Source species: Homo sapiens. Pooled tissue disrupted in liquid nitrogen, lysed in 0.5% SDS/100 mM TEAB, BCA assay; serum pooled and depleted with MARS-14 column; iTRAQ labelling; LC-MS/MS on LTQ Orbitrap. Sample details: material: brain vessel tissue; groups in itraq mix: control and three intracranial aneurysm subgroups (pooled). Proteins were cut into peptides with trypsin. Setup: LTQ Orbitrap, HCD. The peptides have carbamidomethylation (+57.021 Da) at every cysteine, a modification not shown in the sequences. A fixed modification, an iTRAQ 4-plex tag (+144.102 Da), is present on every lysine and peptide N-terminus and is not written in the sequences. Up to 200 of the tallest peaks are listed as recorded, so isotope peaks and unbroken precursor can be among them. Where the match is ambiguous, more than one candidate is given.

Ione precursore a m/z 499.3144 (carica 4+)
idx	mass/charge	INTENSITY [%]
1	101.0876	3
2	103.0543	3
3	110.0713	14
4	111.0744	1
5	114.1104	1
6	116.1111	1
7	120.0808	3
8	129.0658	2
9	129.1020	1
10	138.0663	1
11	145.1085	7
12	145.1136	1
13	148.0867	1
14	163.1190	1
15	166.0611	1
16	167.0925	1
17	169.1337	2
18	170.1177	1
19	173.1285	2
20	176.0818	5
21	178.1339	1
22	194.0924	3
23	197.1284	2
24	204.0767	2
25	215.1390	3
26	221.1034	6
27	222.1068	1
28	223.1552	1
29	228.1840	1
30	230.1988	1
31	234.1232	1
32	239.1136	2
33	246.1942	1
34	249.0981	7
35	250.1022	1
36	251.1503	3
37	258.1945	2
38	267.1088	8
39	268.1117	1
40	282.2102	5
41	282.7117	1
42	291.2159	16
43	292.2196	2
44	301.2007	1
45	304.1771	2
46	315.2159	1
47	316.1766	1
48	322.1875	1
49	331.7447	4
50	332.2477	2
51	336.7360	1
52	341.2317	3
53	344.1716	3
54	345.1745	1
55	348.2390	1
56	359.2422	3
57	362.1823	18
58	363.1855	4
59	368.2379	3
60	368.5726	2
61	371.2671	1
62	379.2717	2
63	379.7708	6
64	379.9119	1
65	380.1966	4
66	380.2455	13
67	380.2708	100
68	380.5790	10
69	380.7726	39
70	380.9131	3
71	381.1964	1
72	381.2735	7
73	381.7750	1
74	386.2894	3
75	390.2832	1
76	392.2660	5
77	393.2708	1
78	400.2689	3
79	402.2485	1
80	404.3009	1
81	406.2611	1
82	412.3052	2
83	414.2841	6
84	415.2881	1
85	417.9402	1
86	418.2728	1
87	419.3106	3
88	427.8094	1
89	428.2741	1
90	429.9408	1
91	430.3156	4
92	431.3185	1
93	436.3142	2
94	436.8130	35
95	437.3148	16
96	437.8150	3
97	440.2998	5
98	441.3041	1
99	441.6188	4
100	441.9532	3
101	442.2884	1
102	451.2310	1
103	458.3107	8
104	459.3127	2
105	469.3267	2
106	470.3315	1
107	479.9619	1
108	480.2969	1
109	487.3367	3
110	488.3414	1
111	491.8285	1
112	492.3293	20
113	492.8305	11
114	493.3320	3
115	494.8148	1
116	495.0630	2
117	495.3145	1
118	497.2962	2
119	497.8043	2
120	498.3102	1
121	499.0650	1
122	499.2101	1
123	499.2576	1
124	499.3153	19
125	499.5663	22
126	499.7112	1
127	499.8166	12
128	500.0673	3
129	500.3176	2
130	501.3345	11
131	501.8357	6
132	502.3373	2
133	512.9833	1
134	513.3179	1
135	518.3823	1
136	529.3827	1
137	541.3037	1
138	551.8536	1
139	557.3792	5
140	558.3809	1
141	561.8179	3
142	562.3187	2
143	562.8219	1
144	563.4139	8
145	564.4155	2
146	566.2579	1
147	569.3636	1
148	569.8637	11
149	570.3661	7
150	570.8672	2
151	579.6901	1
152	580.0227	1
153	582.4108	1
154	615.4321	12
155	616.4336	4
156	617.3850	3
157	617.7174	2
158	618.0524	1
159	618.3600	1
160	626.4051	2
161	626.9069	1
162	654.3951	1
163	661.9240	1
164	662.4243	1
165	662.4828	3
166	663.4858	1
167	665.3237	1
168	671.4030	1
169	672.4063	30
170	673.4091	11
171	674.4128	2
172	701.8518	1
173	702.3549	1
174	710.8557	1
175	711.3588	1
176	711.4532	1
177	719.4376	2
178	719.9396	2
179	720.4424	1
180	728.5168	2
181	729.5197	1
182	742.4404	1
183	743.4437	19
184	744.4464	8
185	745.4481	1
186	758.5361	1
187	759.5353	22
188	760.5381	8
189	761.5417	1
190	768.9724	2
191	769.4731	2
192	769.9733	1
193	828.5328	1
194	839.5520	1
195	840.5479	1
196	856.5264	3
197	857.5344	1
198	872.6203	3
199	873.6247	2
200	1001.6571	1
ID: ITVVDALHEIPVKK
Match confidence: very high
Modifications: only the fixed ones | Molecular formula: C84[13C]9H160N21[15N]3O23 | Calculated mass: 1993.2301 Da | Precursor mass error: -0.8 ppm | Cleavages seen: 13 of 13 | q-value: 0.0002 | From protein: Insulin-like growth factor-binding protein 7 (IGFBP7, Q16270) | Measured neutral mass: 1993.228 Da | Residues the ladder does not order: none
Interpreted peaks:
| m/z | ion |
|---|---|
| 110.0713 | Imm-H |
| 111.0744 | Imm-H+i |
| 114.1104 | reporter |
| 116.1111 | reporter |
| 145.1085 | whole tag |
| 169.1337 | internal PV-CO |
| 197.1284 | internal PV |
| 223.1552 | internal LH-CO |
| 230.1988 | a1 |
| 239.1136 | internal HE-CO |
| 249.0981 | internal HE-H2O |
| 250.1022 | internal HE-H2O+i |
| 251.1503 | internal LH |
| 258.1945 | b1 |
| 267.1088 | internal HE |
| 268.1117 | internal HE+i |
| 282.2102 | y2^2 |
| 282.7117 | y2^2+i |
| 291.2159 | y1 |
| 292.2196 | y1+i |
| 322.1875 | internal ALH |
| 331.7447 | y3^2 |
| 332.2477 | y3^2+i |
| 341.2317 | b2-H2O |
| 359.2422 | b2 |
| 362.1823 | internal LHE-H2O |
| 363.1855 | internal LHE-H2O+i |
| 380.1966 | internal LHE |
| 380.2455 | y7^3 |
| 380.2708 | y4^2 |
| 380.5790 | y7^3+i |
| 380.7726 | y4^2+i |
| 380.9131 | y7^3+2i |
| 381.2735 | y4^2+2i |
| 381.7750 | y4^2+3i |
| 417.9402 | y8^3 |
| 418.2728 | y8^3+i |
| 430.3156 | a3 |
| 431.3185 | a3+i |
| 436.8130 | y5^2 |
| 437.3148 | y5^2+i |
| 437.8150 | y5^2+2i |
| 440.2998 | b3-H2O |
| 441.3041 | b3-H2O+i |
| 441.6188 | y9^3 |
| 441.9532 | y9^3+i |
| 442.2884 | y9^3+2i |
| 451.2310 | internal ALHE |
| 458.3107 | b3 |
| 459.3127 | b3+i |
| 469.3267 | internal PVK |
| 470.3315 | internal PVK+i |
| 479.9619 | y10^3 |
| 480.2969 | y10^3+i |
| 492.3293 | y6-H2O^2 |
| 492.8305 | y6-H2O^2+i |
| 493.3320 | y6-H2O^2+2i |
| 494.8148 | precursor-H2O^4 |
| 495.0630 | precursor-NH3^4 |
| 495.3145 | precursor-NH3^4+i |
| 497.2962 | b8^2 |
| 499.3153 | precursor^4 |
| 499.5663 | precursor^4+i |
| 499.8166 | precursor^4+2i |
| 500.0673 | precursor^4+3i |
| 501.3345 | y6^2 |
| 501.8357 | y6^2+i |
| 502.3373 | y6^2+2i |
| 512.9833 | y11^3 |
| 513.3179 | y11^3+i |
| 529.3827 | a4 |
| 557.3792 | b4 |
| 558.3809 | b4+i |
| 561.8179 | b9^2 |
| 562.3187 | b9^2+i |
| 562.8219 | b9^2+2i |
| 563.4139 | y2 |
| 564.4155 | y2+i |
| 569.8637 | y7^2 |
| 570.3661 | y7^2+i |
| 570.8672 | y7^2+2i |
| 579.6901 | y13^3 |
| 580.0227 | y13^3+i |
| 582.4108 | internal IPVK |
| 618.3600 | b10^2 |
| 626.4051 | y8^2 |
| 626.9069 | y8^2+i |
| 654.3951 | b5-H2O |
| 661.9240 | y9^2 |
| 662.4243 | y9^2+i |
| 662.4828 | y3 |
| 663.4858 | y3+i |
| 672.4063 | b5 |
| 673.4091 | b5+i |
| 674.4128 | b5+2i |
| 719.4376 | y10^2 |
| 719.9396 | y10^2+i |
| 720.4424 | y10^2+2i |
| 743.4437 | b6 |
| 744.4464 | b6+i |
| 745.4481 | b6+2i |
| 759.5353 | y4 |
| 760.5381 | y4+i |
| 761.5417 | y4+2i |
| 768.9724 | y11^2 |
| 769.4731 | y11^2+i |
| 769.9733 | y11^2+2i |
| 828.5328 | a7 |
| 856.5264 | b7 |
| 857.5344 | b7+i |
| 872.6203 | y5 |
| 873.6247 | y5+i |
| 1001.6571 | y6 |